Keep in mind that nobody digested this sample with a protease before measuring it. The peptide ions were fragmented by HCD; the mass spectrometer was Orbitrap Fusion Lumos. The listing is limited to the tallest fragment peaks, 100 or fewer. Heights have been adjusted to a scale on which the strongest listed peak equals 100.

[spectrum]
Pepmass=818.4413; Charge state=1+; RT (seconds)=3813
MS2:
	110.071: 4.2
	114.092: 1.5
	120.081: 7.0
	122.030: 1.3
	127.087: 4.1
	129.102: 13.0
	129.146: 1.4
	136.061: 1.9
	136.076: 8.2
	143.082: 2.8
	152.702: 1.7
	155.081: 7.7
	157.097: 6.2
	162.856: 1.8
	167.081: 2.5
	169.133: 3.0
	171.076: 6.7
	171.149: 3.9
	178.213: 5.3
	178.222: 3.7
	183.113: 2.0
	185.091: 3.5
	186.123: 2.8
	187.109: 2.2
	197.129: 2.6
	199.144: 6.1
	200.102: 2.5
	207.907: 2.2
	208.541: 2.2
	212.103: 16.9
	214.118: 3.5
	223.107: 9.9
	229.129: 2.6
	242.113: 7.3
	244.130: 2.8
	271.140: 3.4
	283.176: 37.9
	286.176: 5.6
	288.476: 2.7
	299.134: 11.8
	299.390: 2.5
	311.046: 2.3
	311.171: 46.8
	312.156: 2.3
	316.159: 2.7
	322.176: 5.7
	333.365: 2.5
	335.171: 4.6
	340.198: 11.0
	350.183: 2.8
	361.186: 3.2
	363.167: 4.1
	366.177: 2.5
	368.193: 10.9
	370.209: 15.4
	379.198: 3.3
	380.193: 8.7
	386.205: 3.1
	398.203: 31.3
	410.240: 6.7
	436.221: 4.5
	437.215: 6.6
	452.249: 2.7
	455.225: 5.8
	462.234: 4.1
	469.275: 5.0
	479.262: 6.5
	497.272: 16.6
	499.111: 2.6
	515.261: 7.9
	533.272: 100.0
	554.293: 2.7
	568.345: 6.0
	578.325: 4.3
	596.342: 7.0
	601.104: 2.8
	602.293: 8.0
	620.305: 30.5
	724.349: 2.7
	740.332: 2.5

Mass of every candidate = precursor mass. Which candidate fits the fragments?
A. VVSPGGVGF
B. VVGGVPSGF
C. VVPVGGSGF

A

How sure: 99%
Peak identities:
- 223.107: y2
- 322.176: y3
- 379.198: y4
- 436.221: y5
- 533.272: y6
- 620.305: y7
- 199.144: b2
- 286.176: b3
- 497.272: b6
- 596.342: b7
- 361.186: y4-H2O
- 602.293: y7-H2O
- 479.262: b6-H2O
- 578.325: b7-H2O
- 171.149: a2
- 469.275: a6
- 568.345: a7
- 212.103: internal PGG
- 214.118: internal GGV
- 242.113: internal SPG
- 271.140: internal GGVG
- 299.134: internal SPGG
- 311.171: internal PGGV
- 368.193: internal PGGVG
- 120.081: imm. F